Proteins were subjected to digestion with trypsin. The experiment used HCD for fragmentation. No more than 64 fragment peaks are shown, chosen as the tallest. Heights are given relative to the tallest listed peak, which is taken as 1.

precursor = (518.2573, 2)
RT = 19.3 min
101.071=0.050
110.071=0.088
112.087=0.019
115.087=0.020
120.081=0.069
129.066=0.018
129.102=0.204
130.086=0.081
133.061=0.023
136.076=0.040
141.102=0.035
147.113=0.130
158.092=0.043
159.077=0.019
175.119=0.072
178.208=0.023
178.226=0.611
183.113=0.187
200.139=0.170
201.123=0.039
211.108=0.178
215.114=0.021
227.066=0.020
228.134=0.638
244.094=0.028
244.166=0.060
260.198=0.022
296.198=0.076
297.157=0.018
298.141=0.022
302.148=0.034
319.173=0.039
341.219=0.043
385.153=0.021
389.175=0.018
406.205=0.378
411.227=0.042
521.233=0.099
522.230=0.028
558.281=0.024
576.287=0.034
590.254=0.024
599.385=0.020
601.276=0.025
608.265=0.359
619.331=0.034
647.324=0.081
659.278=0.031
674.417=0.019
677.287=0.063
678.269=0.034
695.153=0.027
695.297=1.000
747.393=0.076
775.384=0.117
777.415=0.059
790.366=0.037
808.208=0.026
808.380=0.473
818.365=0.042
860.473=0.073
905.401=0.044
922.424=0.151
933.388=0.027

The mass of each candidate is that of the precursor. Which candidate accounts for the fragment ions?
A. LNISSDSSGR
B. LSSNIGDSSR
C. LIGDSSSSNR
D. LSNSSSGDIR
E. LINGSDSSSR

(A)

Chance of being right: 0.99
What each peak is: 695.297 [y7], 228.134 [b2], 808.380 [y8], 406.205 [y4], 608.265 [y6], 183.113 [int. IS-H2O], 211.108 [b2-NH3], 200.139 [a2], 922.424 [y9], 521.233 [y5], 175.119 [y1], 677.287 [y7-H2O], 905.401 [y9-NH3], 341.219 [b3], 158.092 [y1-NH3], 411.227 [b4-NH3], 319.173 [y3], 201.123 [int. IS], 790.366 [y8-H2O], 302.148 [y3-NH3], 678.269 [y7-NH3], 590.254 [y6-H2O], 215.114 [y2-NH3], 112.087 [immonium R-NH3], 389.175 [y4-NH3]